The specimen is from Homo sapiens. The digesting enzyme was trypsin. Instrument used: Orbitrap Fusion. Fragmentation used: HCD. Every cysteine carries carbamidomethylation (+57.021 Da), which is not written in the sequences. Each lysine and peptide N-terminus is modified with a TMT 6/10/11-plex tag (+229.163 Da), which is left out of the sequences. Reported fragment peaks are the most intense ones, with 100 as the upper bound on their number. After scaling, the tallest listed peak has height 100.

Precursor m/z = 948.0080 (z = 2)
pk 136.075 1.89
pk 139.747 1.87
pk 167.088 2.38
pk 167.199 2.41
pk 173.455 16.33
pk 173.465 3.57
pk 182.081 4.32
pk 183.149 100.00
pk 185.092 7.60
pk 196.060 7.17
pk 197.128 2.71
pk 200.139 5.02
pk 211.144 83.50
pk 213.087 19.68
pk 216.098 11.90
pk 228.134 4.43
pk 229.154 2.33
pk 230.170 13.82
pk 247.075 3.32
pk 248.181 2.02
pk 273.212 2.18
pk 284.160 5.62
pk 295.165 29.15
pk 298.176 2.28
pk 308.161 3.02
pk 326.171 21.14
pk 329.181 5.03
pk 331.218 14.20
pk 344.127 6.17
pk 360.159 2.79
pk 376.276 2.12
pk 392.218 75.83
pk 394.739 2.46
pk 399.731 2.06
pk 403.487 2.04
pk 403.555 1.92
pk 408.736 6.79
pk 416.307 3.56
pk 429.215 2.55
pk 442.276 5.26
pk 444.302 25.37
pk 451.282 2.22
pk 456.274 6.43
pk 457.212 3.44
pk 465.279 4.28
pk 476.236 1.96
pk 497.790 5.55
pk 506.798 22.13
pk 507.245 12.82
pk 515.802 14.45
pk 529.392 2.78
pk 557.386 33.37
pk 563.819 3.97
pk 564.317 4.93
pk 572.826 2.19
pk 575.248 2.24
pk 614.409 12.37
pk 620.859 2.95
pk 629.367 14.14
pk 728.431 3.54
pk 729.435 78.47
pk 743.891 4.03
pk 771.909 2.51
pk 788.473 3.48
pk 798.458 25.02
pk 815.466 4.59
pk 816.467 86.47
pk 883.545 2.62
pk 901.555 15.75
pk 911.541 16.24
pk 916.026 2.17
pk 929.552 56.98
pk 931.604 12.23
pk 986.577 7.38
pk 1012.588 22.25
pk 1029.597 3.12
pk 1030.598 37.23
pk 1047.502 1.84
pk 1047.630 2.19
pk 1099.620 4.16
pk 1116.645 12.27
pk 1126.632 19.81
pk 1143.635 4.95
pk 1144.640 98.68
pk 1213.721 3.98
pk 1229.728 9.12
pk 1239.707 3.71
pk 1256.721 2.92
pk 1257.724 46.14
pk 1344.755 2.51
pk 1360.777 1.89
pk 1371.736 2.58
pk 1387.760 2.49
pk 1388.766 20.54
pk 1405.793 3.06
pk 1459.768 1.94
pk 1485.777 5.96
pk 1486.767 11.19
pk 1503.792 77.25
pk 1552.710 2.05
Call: TILGDSITNIMDPLY
ID confidence: 0.99
Not ruled out: none close
PTMs: only the fixed ones | Elemental formula: C82[13C]4H140N17[15N]O27S | Calculated mass: 1893.9961 Da | Bond coverage: 14 of 14 | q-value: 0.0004 | Protein: Serine/threonine/tyrosine-interacting-like protein 1 (STYXL1, Q9Y6J8) | Protein positions: 299-313 | Order not fixed by the main ion series: none
Fragment assignments:
* 136.075 = Imm-Y
* 182.081 = y1
* 183.149 = PL-CO internal
* 185.092 = DP-CO internal
* 200.139 = NI-CO internal
* 211.144 = PL internal
* 213.087 = DP internal
* 216.098 = TN internal
* 228.134 = NI internal
* 230.170 = whole tag
* 247.075 = MD internal
* 295.165 = y2
* 326.171 = DPL internal
* 329.181 = ITN internal
* 331.218 = b1
* 344.127 = MDP internal
* 360.159 = IMD internal
* 392.218 = y3
* 416.307 = a2
* 444.302 = b2
* 457.212 = IMDP internal
* 507.245 = y4
* 529.392 = a3
* 557.386 = b3
* 614.409 = b4
* 729.435 = b5
* 788.473 = a6
* 798.458 = b6-H2O
* 816.467 = b6
* 901.555 = a7
* 911.541 = b7-H2O
* 929.552 = b7
* 1012.588 = b8-H2O
* 1030.598 = b8
* 1116.645 = a9
* 1126.632 = b9-H2O
* 1144.640 = b9
* 1229.728 = a10
* 1239.707 = b10-H2O
* 1257.724 = b10
* 1360.777 = a11
* 1371.736 = b11-NH3
* 1388.766 = b11
* 1485.777 = b12-H2O
* 1486.767 = b12-NH3
* 1503.792 = b12